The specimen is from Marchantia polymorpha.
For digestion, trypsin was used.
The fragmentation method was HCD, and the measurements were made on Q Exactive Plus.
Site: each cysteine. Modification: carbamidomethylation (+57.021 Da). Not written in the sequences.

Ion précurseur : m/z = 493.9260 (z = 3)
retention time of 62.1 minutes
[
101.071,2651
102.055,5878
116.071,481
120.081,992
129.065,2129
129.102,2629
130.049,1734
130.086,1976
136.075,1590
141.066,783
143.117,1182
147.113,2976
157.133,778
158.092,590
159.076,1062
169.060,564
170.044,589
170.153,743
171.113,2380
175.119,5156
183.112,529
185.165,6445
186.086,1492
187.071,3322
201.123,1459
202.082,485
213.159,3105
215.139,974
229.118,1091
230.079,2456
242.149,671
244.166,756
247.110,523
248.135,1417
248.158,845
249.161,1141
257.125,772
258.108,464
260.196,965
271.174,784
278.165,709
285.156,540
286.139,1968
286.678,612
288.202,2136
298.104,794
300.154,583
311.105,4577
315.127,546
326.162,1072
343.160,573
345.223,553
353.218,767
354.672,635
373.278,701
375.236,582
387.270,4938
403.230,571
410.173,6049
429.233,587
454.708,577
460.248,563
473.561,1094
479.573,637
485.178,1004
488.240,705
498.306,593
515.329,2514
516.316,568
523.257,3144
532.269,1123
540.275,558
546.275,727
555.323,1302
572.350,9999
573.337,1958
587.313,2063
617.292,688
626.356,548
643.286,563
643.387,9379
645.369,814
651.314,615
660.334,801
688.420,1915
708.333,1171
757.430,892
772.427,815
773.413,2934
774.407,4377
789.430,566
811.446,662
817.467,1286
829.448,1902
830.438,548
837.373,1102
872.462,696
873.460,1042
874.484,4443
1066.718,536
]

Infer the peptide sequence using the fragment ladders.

The precursor at m/z 493.9260, charge 3+, has a neutral mass of 1478.756 Da.

y series, read from the C-terminus, starting from water plus a proton (19.018):
y1 175.119: +156.101 = R
y2 288.202: +113.083 = L/I
y3 387.270: +99.068 = V
y4 515.329: +128.059 = Q
y5 572.350: +57.021 = G
y6 643.387: +71.037 = A
y7 772.427: +129.040 = E
y8 829.448: +57.021 = G
Mass difference, last y ion to MH+: 650.32 = residues not identified by this step

Start at 1.007 (a proton) and follow the b series from the N-terminus:
b2 311.105: +310.098 = a gap, perhaps M(+15.99) + Y
b3 410.173: +99.068 = V
b4 523.257: +113.084 = L/I
b5 651.314: +128.057 = Q
b6 708.333: +57.019 = G
b7 837.373: +129.040 = E

What the steps support is {310.098}VLQGEAGQVLR; they leave the rest open. Mass does not tell L from I, so L stands for either.

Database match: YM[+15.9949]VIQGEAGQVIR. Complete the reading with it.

310.098: YM[+15.9949], 310.099 by calculation
The whole peptide comes to 1478.755 Da, against 1478.756 measured.

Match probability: 99%
Peak annotations: Q immonium 101.071, E immonium 102.055, Y immonium 136.075, y1-NH3+ 158.092, y1+ 175.119, internal AGQ 257.125, internal GEA 258.108, y2-NH3+ 271.174, y5-NH3++ 278.165, internal GQV 285.156, y5++ 286.678, y2+ 288.202, b2+ 311.105, internal QGE 315.127, y3+ 387.270, b3+ 410.173, y4-NH3+ 498.306, y4+ 515.329, b4+ 523.257, y5-NH3+ 555.323, y5+ 572.350, b5-CH4SO+ 587.313, y6-NH3+ 626.356, y6+ 643.387, b5+ 651.314, b6+ 708.333, y7+ 772.427, y8-H2O+ 811.446, y8+ 829.448, b7+ 837.373